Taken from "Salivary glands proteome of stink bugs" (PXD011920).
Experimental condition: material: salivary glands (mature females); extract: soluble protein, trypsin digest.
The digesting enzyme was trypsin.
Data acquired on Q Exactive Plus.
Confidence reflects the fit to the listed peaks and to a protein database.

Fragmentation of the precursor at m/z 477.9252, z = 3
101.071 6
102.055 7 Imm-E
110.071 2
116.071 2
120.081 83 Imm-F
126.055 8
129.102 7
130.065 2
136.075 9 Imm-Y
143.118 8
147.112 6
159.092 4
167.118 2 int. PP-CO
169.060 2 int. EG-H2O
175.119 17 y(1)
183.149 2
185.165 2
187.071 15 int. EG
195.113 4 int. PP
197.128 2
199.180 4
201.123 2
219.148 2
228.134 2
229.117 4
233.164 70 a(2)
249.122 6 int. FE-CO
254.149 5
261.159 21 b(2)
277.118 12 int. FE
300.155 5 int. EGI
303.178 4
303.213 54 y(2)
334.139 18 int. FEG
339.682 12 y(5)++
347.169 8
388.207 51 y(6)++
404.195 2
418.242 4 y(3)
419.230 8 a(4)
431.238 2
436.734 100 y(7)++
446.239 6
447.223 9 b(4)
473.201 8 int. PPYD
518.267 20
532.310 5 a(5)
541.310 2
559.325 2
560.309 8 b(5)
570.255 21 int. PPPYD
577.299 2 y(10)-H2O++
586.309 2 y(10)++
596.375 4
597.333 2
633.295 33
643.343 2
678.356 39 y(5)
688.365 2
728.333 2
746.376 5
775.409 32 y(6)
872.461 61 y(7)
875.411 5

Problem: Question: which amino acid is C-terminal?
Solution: It is arginine (R).

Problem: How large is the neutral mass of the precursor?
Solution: Subtract 1.00728 from the m/z and multiply the result by 3: 1430.754 Da.

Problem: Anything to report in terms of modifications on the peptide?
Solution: Negative.

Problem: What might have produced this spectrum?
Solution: LFEGIPPPYDKR (99%)

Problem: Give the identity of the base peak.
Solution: For m/z 436.734, the assignment is y(7)++: the last 7 residues (PPPYDKR), charge 2+.

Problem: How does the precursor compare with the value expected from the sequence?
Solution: Since the calculated m/z is 477.9259, the error works out to -1.4 ppm.